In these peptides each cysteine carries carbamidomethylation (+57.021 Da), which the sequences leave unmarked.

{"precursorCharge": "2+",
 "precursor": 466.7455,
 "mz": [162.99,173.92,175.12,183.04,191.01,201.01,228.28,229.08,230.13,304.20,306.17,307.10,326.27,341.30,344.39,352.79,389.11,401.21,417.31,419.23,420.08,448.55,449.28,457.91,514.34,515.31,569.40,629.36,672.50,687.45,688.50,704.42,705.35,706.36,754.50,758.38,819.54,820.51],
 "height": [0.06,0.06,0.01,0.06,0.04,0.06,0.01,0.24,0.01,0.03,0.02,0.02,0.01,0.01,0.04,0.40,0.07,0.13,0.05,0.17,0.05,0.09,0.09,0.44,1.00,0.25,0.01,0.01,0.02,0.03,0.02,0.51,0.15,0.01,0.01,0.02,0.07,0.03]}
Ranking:
* LDW(kyn)PIER (highly likely)
Formula: C42H65N11O13; Cleavages seen: 6 of 6; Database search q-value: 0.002; Protein's organism: Homo sapiens; Neutral mass: 931.476 Da
Interpreted peaks: b2 (229.08); y2 (304.20); y5++ (352.79); b3-H2O (401.21); y3 (417.31); b3 (419.23); b3 isotope (420.08); p-H2O++ (457.91); y4 (514.34); y4 isotope (515.31); b5 (629.36); y5-NH3 (687.45); y5-NH3 isotope (688.50); y5 (704.42); y5 isotope (705.35); b6 (758.38); y6 (819.54); y6 isotope (820.51)

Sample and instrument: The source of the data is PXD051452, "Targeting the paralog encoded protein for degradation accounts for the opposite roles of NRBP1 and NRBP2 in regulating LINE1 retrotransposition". Species of origin: Homo sapiens. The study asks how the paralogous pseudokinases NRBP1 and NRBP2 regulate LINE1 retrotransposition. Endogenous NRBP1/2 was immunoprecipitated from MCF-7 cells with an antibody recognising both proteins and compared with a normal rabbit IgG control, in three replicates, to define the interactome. Protein digestion was performed with trypsin. Expect fragment mass errors of up to 0.5 m/z.